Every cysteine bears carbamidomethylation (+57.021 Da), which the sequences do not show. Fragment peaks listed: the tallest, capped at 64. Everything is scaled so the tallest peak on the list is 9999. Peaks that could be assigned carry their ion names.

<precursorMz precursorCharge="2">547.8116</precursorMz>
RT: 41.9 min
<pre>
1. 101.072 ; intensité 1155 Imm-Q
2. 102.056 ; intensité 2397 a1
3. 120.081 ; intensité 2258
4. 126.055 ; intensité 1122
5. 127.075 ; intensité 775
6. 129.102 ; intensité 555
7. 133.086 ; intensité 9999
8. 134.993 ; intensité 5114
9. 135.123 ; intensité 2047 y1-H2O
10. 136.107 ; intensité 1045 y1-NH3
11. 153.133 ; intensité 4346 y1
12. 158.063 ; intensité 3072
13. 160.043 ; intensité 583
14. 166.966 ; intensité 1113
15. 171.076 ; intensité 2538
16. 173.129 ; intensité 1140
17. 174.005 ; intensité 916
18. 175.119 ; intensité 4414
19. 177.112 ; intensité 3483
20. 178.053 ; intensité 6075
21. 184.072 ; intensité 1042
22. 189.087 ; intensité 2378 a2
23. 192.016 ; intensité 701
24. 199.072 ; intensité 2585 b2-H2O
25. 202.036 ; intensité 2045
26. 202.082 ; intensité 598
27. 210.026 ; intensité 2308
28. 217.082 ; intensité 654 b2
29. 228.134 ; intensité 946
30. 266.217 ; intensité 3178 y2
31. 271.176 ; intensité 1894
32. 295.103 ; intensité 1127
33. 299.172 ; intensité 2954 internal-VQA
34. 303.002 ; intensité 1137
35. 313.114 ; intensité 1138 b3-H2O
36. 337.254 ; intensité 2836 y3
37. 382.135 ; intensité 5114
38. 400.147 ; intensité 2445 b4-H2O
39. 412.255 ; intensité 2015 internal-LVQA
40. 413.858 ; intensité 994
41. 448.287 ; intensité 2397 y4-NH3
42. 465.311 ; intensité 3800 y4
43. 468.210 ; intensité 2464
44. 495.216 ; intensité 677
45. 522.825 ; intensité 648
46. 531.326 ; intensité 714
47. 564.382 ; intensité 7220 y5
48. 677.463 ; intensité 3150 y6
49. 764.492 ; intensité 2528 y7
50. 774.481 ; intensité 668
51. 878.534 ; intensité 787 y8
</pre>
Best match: ESNSLVQALK(+6)
Confidence: 99%
Close rivals: none in contention
Formula: C40[13C]6H81N13O17
Error: +1.1 ppm
Bond coverage: 8 of 9
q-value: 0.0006

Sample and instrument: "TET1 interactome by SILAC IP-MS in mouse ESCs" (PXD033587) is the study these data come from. The sample was prepared from Mus musculus. The study asks whether TET1 has catalytic activity-independent functions at bivalent genes in mouse embryonic stem cells by mapping its protein interactome. FLAG-tagged TET1 immunoprecipitates were compared with empty-vector immunoprecipitates by SILAC, in two label-swapped biological replicates. Conditions of this sample: material: embryonic stem cells; silac mix: Tet1 FLAG IP (light) vs empty vector IP (heavy). Protease used: trypsin. Note that the data were acquired on LTQ Orbitrap Velos with HCD fragmentation.